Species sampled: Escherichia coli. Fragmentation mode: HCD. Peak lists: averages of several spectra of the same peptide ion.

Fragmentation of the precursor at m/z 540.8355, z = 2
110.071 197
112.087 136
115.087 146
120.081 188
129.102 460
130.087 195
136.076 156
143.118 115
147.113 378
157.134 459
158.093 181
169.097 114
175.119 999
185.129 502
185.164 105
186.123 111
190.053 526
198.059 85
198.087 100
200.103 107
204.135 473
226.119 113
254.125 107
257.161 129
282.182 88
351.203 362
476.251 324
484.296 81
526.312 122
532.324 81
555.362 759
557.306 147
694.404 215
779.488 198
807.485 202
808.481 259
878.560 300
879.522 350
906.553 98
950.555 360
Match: LAANRPAIVR
Estimated probability: 0.99
Elemental formula: C47H85N17O12
Cleavages seen: 6 of 9
Organism: Escherichia coli
Stretches of unproven order: A3-R5, P6-A7
Peak annotations: 175.119 is y1 +R, 555.362 is y5, 484.296 is y9^2, 185.129 is b2 +LA, 526.312 is b5 +ANR, 694.404 is b7 +PA, 807.485 is b8 +I, 906.553 is b9 +V, 158.093 is y1-NH3, 257.161 is y2-NH3, 808.481 is y7-NH3, 879.522 is y8-NH3, 950.555 is y9-NH3, 157.134 is a2, 779.488 is a8, 878.560 is a9, 532.324 is p-NH3^2, 169.097 is int PA, 282.182 is int PAI, 112.087 is imm R-NH3